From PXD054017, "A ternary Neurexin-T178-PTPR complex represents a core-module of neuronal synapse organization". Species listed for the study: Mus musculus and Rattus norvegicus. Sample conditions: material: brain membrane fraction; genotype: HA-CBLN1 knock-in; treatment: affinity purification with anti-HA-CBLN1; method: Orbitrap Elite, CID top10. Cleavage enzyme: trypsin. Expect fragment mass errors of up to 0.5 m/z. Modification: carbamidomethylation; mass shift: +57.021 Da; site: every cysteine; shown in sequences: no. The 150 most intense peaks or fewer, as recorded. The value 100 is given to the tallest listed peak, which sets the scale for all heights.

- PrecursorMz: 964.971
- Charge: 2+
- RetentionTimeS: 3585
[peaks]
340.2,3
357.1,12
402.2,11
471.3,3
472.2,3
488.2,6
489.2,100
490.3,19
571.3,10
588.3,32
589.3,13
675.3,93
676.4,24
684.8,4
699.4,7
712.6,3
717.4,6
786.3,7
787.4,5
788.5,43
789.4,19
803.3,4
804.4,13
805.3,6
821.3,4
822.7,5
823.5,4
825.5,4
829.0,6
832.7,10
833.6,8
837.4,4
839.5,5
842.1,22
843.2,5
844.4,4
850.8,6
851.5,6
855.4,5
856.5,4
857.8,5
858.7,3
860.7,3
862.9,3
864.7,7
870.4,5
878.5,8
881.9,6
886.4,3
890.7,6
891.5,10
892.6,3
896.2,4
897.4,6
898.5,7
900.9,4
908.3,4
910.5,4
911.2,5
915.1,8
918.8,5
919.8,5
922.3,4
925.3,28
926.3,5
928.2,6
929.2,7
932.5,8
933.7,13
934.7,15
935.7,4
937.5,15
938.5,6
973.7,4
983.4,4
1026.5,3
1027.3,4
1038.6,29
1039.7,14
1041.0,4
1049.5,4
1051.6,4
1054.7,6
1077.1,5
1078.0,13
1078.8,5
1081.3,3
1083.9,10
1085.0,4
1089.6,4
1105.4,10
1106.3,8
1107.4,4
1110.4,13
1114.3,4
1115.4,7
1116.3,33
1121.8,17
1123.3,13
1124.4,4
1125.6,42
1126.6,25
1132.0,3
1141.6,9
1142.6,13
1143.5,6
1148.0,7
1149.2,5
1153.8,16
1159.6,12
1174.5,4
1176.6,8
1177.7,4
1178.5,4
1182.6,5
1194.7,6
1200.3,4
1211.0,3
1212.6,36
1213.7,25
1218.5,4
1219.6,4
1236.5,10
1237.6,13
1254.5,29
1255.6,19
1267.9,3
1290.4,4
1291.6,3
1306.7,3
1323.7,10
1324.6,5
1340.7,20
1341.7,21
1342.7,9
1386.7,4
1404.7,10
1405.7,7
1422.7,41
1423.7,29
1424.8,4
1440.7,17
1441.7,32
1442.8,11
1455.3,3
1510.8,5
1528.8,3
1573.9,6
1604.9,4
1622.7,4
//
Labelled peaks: 402.2 -> y4, 489.2 -> y5, 588.3 -> y6, 675.3 -> y7, 788.5 -> y8, 1038.6 -> y10, 1125.6 -> y11, 1212.6 -> y12, 1340.7 -> y13, 1441.7 -> y14, 357.1 -> b3, 488.2 -> b4, 589.3 -> b5, 717.4 -> b6, 804.4 -> b7, 891.5 -> b8, 1141.6 -> b10, 1254.5 -> b11, 1341.7 -> b12, 1440.7 -> b13, 340.2 -> b3-NH3, 699.4 -> b6-H2O, 786.3 -> b7-H2O, 1236.5 -> b11-H2O, 1422.7 -> b13-H2O, 1510.8 -> b14-NH3, 1622.7 -> b15-H2O, 571.3 -> b5-H2O or y6-NH3, 1323.7 -> y13-NH3 or b12-H2O, 490.3 -> y5 isotope, 676.4 -> y7 isotope, 789.4 -> y8 isotope, 805.3 -> b7 isotope, 892.6 -> b8 isotope, 1039.7 -> y10 isotope, 1126.6 -> y11 isotope, 1213.7 -> y12 isotope, 1255.6 -> b11 isotope, 1342.7 -> b12 isotope, 1442.8 -> y14 isotope
Proposed sequence: DIQMTQSSSYLSVSLGGR
How sure: almost certain, 99%
Alternative assignments: none close
Share of listed intensity explained: 54% | Cleavages seen: 11 of 17 | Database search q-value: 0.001 | Protein's organism: Mus musculus | Specificity: one end was not made by the enzyme | Residues whose order the peaks leave open: D1-Q3, S9-Y10, L15-R18